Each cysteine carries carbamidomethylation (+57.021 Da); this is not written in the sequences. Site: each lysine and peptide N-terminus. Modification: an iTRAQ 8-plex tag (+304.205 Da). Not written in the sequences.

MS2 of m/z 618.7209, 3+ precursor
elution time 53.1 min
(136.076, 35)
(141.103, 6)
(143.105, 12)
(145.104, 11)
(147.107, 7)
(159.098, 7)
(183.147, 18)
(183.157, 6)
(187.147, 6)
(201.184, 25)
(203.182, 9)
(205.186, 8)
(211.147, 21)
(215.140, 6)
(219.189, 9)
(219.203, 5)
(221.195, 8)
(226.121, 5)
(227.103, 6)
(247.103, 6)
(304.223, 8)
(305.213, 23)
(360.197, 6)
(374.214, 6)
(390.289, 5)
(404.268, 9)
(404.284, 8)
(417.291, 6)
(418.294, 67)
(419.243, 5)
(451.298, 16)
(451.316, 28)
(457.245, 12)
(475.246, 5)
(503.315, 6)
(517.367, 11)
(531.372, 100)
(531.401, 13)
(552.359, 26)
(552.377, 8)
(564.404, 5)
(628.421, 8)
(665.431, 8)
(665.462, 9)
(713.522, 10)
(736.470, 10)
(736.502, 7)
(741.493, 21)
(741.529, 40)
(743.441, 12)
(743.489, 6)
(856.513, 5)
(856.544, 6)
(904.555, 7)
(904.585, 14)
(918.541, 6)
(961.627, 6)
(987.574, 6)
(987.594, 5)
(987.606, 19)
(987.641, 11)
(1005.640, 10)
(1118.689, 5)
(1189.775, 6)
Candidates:
#1 LLPLYTLALTK (prob. 99%)
Mods: only the fixed ones
Calculated monoisotopic mass: 1853.1851 Da
Mass error: -23.8 ppm
Neutral mass: 1853.141 Da
Order taken from the database: none
Fragment assignments: 136.076 -> immonium Y, 183.147 -> int. LP-CO, 187.147 -> int. TL-CO, 211.147 -> int. LP, 215.140 -> int. TL, 305.213 -> cleaved tag, 374.214 -> int. PLY, 390.289 -> a1, 418.294 -> b1, 451.316 -> y1, 531.372 -> b2, 552.359 -> y2, 628.421 -> b3, 665.462 -> y3, 713.522 -> a4, 736.502 -> y4, 741.529 -> b4, 904.585 -> b5, 987.606 -> b6-H2O, 1005.640 -> b6, 1118.689 -> b7, 1189.775 -> b8

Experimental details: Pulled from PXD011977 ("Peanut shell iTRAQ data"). Sampled organism(s): Arachis hypogaea. Conditions of this sample: run type: fraction series; material: shell; extract: high-pH reversed-phase peptide fraction; itraq channels: mixed treatment conditions. Digestion: trypsin. Instrument used: TripleTOF 5600.